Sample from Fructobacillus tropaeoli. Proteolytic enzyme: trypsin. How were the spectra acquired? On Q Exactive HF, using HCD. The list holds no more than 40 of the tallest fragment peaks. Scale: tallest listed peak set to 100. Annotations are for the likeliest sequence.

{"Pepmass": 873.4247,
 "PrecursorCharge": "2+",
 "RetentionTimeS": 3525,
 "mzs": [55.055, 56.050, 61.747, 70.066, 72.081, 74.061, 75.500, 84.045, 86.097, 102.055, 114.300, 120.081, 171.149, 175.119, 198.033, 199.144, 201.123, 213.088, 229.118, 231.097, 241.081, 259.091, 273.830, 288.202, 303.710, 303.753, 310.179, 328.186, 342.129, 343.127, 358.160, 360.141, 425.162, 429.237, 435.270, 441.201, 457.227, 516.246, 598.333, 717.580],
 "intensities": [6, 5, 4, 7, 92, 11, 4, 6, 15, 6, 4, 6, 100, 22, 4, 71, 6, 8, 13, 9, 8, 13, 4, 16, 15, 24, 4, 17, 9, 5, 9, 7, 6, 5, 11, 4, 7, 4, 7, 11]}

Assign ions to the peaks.
mz,ion
175.119,y(1) +R
288.202,y(2) +I
435.270,y(3) +F
598.333,y(4) +Y
199.144,b(2) +VV
328.186,b(3) +E
457.227,b(4) +E
310.179,b(3)-H2O
171.149,a(2)
201.123,internal VE-CO
213.088,internal ET-H2O
229.118,internal VE
231.097,internal ET
241.081,internal EE-H2O
259.091,internal EE
342.129,internal EET-H2O
358.160,internal VEE
360.141,internal EET
72.081,immonium V
74.061,immonium T
84.045,immonium E-H2O
86.097,immonium L/I
102.055,immonium E
120.081,immonium F

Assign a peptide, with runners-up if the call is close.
{"VVEETTDINM(ox)YFIR": "almost certain, 99%"}

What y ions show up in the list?
y1, y2, y3 and y4.

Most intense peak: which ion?
The ion at m/z 171.149 is a(2), corresponding to the first 2 residues (VV), charge 1+, minus CO.